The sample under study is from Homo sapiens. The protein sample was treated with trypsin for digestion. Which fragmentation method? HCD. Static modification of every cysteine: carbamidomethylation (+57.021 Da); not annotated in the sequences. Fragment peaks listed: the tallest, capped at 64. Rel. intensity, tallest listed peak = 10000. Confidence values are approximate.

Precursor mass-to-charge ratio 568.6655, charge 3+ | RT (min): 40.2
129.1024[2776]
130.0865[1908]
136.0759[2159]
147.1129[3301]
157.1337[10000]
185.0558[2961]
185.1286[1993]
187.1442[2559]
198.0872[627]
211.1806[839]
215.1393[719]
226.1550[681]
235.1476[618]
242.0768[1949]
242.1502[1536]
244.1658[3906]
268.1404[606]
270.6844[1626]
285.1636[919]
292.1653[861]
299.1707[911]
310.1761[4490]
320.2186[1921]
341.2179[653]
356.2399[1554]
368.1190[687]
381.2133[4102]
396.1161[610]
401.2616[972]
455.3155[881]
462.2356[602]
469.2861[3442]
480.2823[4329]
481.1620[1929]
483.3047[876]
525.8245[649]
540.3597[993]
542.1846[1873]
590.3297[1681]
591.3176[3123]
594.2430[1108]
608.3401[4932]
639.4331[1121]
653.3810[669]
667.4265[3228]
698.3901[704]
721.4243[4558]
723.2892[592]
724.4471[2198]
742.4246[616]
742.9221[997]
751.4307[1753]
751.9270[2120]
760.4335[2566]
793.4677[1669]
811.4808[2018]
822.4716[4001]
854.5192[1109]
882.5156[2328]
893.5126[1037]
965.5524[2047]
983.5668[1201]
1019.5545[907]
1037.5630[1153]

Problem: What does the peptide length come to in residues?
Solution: Length: 16 residues.

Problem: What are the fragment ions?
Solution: 129.1024 [y1-H2O+] | 130.0865 [y1-NH3+] | 136.0759 [immonium Y] | 147.1129 [y1+] | 157.1337 [a2+] | 185.1286 [b2+] | 187.1442 [int TL-CO] | 215.1393 [int TL] | 235.1476 [b4++] | 242.1502 [int IQ] | 292.1653 [y2-H2O+] | 299.1707 [int QVA] | 310.1761 [y2+] | 341.2179 [int LQV] | 381.2133 [y3+] | 462.2356 [int QVAY] | 469.2861 [b4+] | 480.2823 [y4+] | 483.3047 [int QRVV] | 591.3176 [y5-NH3+] | 608.3401 [y5+] | 639.4331 [a6+] | 653.3810 [b13-H2O++] | 667.4265 [b6+] | 721.4243 [y6+] | 724.4471 [b7+] | 751.4307 [y14-H2O++] | 751.9270 [y14-NH3++] | 760.4335 [y14++] | 793.4677 [b8-H2O+] | 811.4808 [b8+] | 822.4716 [y7+] | 854.5192 [a9+] | 882.5156 [b9+] | 893.5126 [y8+] | 965.5524 [b10-H2O+] | 983.5668 [b10+] | 1019.5545 [y10-H2O+] | 1037.5630 [y10+]

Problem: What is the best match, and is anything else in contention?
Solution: AIQRVVGSATLQVAYK [99%]